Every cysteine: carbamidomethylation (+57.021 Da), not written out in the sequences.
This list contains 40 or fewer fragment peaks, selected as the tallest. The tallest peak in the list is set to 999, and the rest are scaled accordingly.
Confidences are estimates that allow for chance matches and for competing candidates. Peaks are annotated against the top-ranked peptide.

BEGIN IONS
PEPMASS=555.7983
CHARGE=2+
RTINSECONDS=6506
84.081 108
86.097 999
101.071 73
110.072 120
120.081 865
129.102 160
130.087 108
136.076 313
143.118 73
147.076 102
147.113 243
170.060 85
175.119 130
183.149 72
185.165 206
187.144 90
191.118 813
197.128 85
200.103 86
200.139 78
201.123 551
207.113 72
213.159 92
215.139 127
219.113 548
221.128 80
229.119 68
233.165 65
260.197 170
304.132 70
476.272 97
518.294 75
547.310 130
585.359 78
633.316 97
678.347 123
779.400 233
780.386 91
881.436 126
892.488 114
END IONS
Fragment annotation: y1 +K = 147.113 | y2 +I = 260.197 | y4 +SE = 476.272 | y5 +A = 547.310 | y6 +M = 678.347 | y7 +T = 779.400 | y8 +L = 892.488 | b2 +AF = 219.113 | y1-H2O = 129.102 | y1-NH3 = 130.087 | a2 = 191.118 | internal LT-CO = 187.144 | internal LT-H2O = 197.128 | internal LT = 215.139 | internal TMA = 304.132 | K-NH3 immonium = 84.081 | L/I immonium = 86.097 | F immonium = 120.081
Potential peptides: {"AFLTMASEIK": "very high, 99%"}
Elemental formula: C50H83N11O15S
Precursor error: +2.7 ppm
Matched intensity: 65%
Backbone bonds with an ion: 7 of 9
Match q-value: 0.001
Source protein: RAB family (rab-1, Q9UAQ6)
Position in protein: 164-173
Protein's organism: Caenorhabditis elegans
Precursor neutral mass: 1109.582 Da
Termini: one end was not made by the enzyme

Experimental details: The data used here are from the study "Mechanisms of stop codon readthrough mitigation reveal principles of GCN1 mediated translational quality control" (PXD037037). The study's record names Caenorhabditis elegans and Homo sapiens. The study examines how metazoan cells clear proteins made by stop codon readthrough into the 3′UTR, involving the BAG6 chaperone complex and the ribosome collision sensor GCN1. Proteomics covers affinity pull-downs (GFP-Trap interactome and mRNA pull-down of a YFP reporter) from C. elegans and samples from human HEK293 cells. Protease used: trypsin. Note that the data were acquired on Q Exactive HF with HCD fragmentation.